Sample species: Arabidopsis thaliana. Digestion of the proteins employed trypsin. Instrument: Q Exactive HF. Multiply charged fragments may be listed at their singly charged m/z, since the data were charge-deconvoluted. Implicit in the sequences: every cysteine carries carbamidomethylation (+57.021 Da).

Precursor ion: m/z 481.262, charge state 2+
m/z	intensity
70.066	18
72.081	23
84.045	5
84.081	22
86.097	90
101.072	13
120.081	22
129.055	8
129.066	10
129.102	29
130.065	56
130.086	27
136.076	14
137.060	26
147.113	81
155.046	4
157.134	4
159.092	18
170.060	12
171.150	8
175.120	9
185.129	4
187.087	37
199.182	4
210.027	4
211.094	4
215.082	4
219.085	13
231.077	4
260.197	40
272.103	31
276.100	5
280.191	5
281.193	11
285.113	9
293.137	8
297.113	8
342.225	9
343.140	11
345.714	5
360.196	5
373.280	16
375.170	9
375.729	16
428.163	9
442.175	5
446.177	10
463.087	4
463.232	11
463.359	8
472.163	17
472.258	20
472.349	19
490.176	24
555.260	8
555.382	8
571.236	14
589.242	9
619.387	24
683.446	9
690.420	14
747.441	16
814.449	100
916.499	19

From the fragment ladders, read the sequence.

The precursor m/z of 481.262 at charge 2+ translates to a neutral mass of 960.509 Da.

y series, C-terminal residue first, counted from water plus a proton (19.018):
y1 147.113: +128.095 = K
y2 260.197: +113.084 = L/I
y3 373.280: +113.083 = L/I
y4 472.349: +99.069 = V
y5 619.387: +147.038 = M(+15.99)
y6 690.420: +71.033 = A
y7 747.441: +57.021 = G
Interval from the last y ion to the full peptide (MH+): 214.08 = W with the terminal +27.99

b-ion series, N-terminus onward, starting at 1.007 (a proton):
b1 215.082: +214.075 = W with the terminal +27.99
b2 272.103: +57.021 = G
b3 343.140: +71.037 = A
b4 490.176: +147.036 = M(+15.99)
b5 589.242: +99.066 = V
Delta mass, final b ion to full peptide (MH+ minus water): 354.26 = a stretch of undetermined residues

The peptide [Formyl]-WGAM[Oxidation]VIIK is the match, with a theoretical mass of 960.510 Da. The masses do not tell L from I, so that choice is not read from the ladders.

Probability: 90%
Peaks accounted for: immonium L/I at 86.10 | y1 at 147.11 | y2 at 260.20 | a1 at 187.09 | b2 at 272.10 | y1-H2O at 129.10 | y1-NH3 at 130.09 | b4 at 490.18 | y5 at 619.39 | immonium V at 72.08 | immonium K-NH3 at 84.08 | precursor-H2O^2 at 472.26 | y4 at 472.35 | immonium W at 159.09 | b4-H2O at 472.16 | y7 at 747.44 | y3 at 373.28 | b5-H2O at 571.24 | y6 at 690.42 | GA-CO internal at 101.07 | b3 at 343.14 | GA internal at 129.07 | y7-CH4SO at 683.45 | b5 at 589.24 | GAM[Oxidation]V internal at 375.17 | y5-CH4SO at 555.38 | y6^2 at 345.71 | GAM[Oxidation] internal at 276.10 | M[Oxidation]VI internal at 360.20 | b1 at 215.08